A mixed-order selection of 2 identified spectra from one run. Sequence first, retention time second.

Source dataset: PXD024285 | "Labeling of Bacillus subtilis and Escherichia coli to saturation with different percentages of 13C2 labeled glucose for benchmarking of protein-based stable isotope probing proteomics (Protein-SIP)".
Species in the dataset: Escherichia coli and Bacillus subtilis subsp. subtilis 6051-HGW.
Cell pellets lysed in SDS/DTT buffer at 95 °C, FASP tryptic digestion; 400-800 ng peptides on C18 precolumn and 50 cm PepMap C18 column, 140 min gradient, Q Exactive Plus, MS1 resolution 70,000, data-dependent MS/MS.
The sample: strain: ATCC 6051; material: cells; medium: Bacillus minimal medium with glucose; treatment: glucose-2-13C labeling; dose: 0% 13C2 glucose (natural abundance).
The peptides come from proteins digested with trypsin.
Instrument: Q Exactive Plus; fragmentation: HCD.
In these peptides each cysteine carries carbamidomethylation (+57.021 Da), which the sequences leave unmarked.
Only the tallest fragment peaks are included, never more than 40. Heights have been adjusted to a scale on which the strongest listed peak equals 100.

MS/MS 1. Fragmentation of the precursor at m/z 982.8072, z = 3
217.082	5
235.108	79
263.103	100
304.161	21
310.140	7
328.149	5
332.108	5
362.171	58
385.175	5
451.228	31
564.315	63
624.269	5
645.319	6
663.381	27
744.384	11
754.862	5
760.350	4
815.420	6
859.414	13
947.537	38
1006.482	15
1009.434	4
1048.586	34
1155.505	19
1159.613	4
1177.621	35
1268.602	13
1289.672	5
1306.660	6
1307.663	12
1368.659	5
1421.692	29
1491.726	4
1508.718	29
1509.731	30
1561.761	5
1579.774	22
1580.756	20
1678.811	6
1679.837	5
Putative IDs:
#1 DFVFDPTEGFLVASN(deam)EETGNLVLFER 0.98
Peak assignments:
217.082	5 (?)
235.108	79 (a2)
263.103	100 (b2)
304.161	21 (y2)
310.140	7 (PTE-H2O internal)
328.149	5 (PTE internal)
332.108	5 (SN(deam)E internal)
362.171	58 (b3)
385.175	5 (PTEG internal)
451.228	31 (y3)
564.315	63 (y4)
624.269	5 (b5)
645.319	6 (y11-NH3++)
663.381	27 (y5)
744.384	11 (?)
754.862	5 (y13++)
760.350	4 (?)
815.420	6 (?)
859.414	13 (?)
947.537	38 (y8)
1006.482	15 (?)
1009.434	4 (?)
1048.586	34 (y9)
1155.505	19 (b10)
1159.613	4 (y10-H2O)
1177.621	35 (y10)
1268.602	13 (b11)
1289.672	5 (?)
1306.660	6 (y11)
1307.663	12 (?)
1368.659	5 (?)
1421.692	29 (y12)
1491.726	4 (?)
1508.718	29 (y13)
1509.731	30 (y13 M+1)
1561.761	5 (y14-H2O)
1579.774	22 (y14)
1580.756	20 (?)
1678.811	6 (y15)
1679.837	5 (?)
tR = 124.1 min

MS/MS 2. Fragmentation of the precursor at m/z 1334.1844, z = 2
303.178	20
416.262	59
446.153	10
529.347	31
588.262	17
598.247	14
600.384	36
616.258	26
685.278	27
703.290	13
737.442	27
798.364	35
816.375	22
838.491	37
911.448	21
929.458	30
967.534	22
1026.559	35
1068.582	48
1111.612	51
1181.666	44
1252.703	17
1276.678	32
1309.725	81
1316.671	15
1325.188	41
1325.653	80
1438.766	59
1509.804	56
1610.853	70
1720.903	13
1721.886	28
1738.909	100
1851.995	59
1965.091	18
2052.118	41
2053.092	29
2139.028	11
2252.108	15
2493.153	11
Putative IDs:
#1 N(deam)SQDGISLIQTAEGALTETHAILQR 0.99
Peak assignments:
303.178	20 (y2)
416.262	59 (y3)
446.153	10 (b4)
529.347	31 (y4)
588.262	17 (a6)
598.247	14 (b6-H2O)
600.384	36 (y5)
616.258	26 (b6)
685.278	27 (b7-H2O)
703.290	13 (b7)
737.442	27 (y6)
798.364	35 (b8-H2O)
816.375	22 (b8)
838.491	37 (y7)
911.448	21 (b9-H2O)
929.458	30 (b9)
967.534	22 (y8)
1026.559	35 (y19++)
1068.582	48 (y9)
1111.612	51 (y21++)
1181.666	44 (y10)
1252.703	17 (y11)
1276.678	32 (y24++)
1309.725	81 (y12)
1316.671	15 (?)
1325.188	41 (precursor-H2O++)
1325.653	80 (?)
1438.766	59 (y13)
1509.804	56 (y14)
1610.853	70 (y15)
1720.903	13 (y16-H2O)
1721.886	28 (y16-NH3)
1738.909	100 (y16)
1851.995	59 (y17)
1965.091	18 (y18)
2052.118	41 (y19)
2053.092	29 (?)
2139.028	11 (b21)
2252.108	15 (b22)
2493.153	11 (?)
tR = 117.4 min